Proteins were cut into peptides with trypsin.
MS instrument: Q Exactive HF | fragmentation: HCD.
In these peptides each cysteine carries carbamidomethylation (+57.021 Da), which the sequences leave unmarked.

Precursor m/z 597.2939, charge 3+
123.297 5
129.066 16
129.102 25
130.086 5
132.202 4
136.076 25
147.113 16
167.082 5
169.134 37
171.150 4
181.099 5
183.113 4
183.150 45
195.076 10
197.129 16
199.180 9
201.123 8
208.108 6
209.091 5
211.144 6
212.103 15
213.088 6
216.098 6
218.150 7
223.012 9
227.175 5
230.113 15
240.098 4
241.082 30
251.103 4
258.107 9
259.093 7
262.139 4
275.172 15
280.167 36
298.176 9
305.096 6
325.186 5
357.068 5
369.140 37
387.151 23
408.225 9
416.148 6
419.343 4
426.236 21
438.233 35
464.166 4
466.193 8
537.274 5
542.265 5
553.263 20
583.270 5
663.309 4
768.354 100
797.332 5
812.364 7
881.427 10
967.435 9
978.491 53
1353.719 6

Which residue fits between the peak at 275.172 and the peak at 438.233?
The distance between the peaks is 163.061, which fits the residue mass of tyrosine (Y), 163.063.

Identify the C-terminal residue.
K (lysine).

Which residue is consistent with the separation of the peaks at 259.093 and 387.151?
The separation is 128.058, consistent with glutamine (Q) at residue mass 128.059.

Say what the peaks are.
{"y1": 147.113, "y2": 218.150, "y3": 275.172, "y4": 438.233, "y5": 553.263, "y7": 768.354, "y8": 881.427, "y9": 978.491, "b2": 259.093, "b3": 387.151, "b5": 583.270, "y1-H2O": 129.102, "y1-NH3": 130.086, "y2-NH3": 201.123, "y6-H2O": 663.309, "b2-H2O": 241.082, "b3-H2O": 369.140, "b4-H2O": 466.193, "int. GA": 129.066, "int. PV-CO": 169.134, "int. PI-CO": 183.150, "int. PV": 197.129, "int. PI": 211.144, "int. TQ-H2O": 212.103, "int. SQ": 216.098, "int. TQ": 230.113, "int. EQ-H2O": 240.098, "int. EQ": 258.107, "int. PVT-H2O": 280.167, "int. PVT": 298.176, "int. QPV": 325.186, "int. QPVT": 426.236, "imm(Y)": 136.076}

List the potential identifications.
EEQPVTQPISQDYGAK
Estimated confidence: very strong

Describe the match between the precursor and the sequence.
The m/z should be 597.2916 in theory, so the error is +3.8 ppm.

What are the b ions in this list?
b2, b3 and b5.

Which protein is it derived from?
40S ribosomal protein S3 (SMACR_01921, A0A8S8ZF38), residues 218 to 233.

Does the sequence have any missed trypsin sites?
Count: 0.